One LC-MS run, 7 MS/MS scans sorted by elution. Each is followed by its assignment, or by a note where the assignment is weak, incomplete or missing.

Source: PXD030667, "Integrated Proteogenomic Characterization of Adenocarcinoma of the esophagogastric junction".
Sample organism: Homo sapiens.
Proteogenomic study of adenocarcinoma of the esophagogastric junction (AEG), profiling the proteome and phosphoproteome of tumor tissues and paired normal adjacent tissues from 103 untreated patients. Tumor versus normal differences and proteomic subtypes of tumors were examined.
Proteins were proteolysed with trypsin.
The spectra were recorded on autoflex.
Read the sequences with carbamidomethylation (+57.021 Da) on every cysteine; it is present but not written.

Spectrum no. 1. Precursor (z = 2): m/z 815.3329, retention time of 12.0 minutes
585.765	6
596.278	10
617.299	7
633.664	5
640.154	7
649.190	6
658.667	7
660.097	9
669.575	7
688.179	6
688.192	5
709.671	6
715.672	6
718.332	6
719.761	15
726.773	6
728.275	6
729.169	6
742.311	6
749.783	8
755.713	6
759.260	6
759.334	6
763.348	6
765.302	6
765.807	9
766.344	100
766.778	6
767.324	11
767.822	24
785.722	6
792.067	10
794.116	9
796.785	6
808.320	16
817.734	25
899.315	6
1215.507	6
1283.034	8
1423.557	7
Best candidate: KDKEDS[+79.9663]DELEEGR, about even
Explained peaks: b12-NH3++ 719.76, b12++ 728.28, precursor-H3PO4++ 766.34

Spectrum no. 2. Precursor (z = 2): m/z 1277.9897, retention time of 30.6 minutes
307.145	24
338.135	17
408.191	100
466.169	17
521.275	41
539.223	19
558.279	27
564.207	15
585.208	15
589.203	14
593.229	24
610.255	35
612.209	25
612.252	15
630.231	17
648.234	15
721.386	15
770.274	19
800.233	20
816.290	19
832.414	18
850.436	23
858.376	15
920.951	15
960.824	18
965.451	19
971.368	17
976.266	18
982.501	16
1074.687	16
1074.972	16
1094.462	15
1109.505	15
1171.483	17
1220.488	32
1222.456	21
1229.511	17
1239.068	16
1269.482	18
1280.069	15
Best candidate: GGSCSQAACSNS[+79.9663]AQGSDESLITCK, about even or GGSCSQAACS[+79.9663]NSAQGSDESLITCK, less likely or GGSCS[+79.9663]QAACSNSAQGSDESLITCK, less likely
Positional isomers that this scan does not fully resolve.
Explained peaks (first sequence): y2 307.15, y3 408.19, y4 521.28, b7-H2O 630.23, b7 648.23, y6 721.39, y7-H2O 832.41, y7 850.44, y8 965.45, y10 1109.51, precursor-NH3++ 1269.48

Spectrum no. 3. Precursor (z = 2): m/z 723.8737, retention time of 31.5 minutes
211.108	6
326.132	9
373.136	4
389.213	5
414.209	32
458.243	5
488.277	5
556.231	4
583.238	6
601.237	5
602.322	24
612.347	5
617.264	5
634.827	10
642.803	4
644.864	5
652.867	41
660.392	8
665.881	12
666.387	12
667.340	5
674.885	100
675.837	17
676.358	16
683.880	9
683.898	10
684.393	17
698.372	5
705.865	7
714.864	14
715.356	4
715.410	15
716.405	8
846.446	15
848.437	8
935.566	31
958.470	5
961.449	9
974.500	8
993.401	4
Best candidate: RSTS[+79.9663]PIIGSPPVR, more likely than not or RS[+79.9663]TSPIIGSPPVR, less likely
Positional isomers that this scan does not fully resolve.
Explained peaks (first sequence): b4-H3PO4 414.21, y11++ 602.32, y6 612.35, precursor-H3PO4++ 674.89, precursor-H2O++ 714.86, precursor-NH3++ 715.36, y9 935.57, b9-H2O 961.45

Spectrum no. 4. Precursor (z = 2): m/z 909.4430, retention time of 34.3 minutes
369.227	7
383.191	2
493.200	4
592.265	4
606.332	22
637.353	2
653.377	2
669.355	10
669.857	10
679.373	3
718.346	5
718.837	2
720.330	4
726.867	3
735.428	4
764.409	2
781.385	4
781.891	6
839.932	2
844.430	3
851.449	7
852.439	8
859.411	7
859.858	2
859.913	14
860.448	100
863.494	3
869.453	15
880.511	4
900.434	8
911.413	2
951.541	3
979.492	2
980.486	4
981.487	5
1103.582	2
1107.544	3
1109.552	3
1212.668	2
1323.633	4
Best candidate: GPLDGS[+79.9663]PYAQVQRPPR, highly likely
Explained peaks: y3 369.23, b4 383.19, y10++ 606.33, y5 653.38, y12-H3PO4++ 669.36, y12-H3PO4++ isotope 669.86, y12++ 718.35, y13-H3PO4++ 726.87, y6-NH3 735.43, precursor-H3PO4++ 860.45, y7-NH3 863.49, y7 880.51, precursor-H2O++ 900.43, y8 951.54

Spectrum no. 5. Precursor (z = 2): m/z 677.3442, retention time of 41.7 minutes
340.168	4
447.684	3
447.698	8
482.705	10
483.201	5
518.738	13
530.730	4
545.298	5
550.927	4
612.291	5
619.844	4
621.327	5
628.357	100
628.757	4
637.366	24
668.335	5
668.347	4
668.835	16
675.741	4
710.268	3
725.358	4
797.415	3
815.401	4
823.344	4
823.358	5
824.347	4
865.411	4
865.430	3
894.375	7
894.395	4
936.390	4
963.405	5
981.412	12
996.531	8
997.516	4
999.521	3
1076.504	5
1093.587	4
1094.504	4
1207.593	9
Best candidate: RNS[+79.9663]GSQLASLLK, highly likely
Explained peaks: b3-H3PO4 340.17, b8++ 447.70, b9-NH3++ 482.71, b6-H3PO4 612.29, precursor-H3PO4++ 628.36, precursor-H2O++ 668.35, precursor-NH3++ 668.84, b6 710.27, b7-H3PO4 725.36, b7 823.34, b8 894.38, b9-H2O 963.41, b9 981.41, b10-H3PO4 996.53, b10-H2O 1076.50, b10 1094.50, b11 1207.59

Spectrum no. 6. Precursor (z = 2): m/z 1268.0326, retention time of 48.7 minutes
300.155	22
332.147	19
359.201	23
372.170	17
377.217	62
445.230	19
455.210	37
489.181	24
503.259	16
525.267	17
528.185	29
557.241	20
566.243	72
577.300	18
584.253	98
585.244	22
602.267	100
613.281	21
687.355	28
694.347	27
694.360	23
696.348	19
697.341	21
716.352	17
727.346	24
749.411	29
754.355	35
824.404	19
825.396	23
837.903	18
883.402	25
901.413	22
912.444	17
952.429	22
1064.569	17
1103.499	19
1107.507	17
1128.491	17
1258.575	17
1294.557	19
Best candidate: ELTEELGELEASS[+79.9663]DEEAM[+15.9949]VTTR, about even or ELTEELGELEAS[+79.9663]SDEEAM[+15.9949]VTTR, about even
Positional isomers that this scan does not fully resolve.
Explained peaks (first sequence): internal-ELG 300.16, y3-H2O 359.20, y3 377.22, b4-H2O 455.21, b5-H2O 584.25, b5 602.27, y6 694.36, b6-H2O 697.34, b7-H2O 754.36, b8-H2O 883.40, b8 901.41, y8 952.43, y12-H3PO4 1294.56

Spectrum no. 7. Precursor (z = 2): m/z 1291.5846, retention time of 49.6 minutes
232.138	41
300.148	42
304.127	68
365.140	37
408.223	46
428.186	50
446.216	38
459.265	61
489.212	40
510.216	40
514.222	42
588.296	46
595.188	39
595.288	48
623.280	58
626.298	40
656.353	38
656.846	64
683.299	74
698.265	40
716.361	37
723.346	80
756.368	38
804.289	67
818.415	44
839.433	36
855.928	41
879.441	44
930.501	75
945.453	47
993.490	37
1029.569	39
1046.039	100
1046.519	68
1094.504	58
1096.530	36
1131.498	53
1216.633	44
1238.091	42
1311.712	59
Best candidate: SFCPGGTDSVS[+79.9663]PPPSVITQENLGR, more likely than not or SFCPGGTDS[+79.9663]VSPPPSVITQENLGR, less likely
Positional isomers that this scan does not fully resolve.
Explained peaks (first sequence): y2 232.14, y4 459.27, y5 588.30, y6 716.36, b8-H2O 804.29, y8 930.50, y9 1029.57, y21++ 1094.50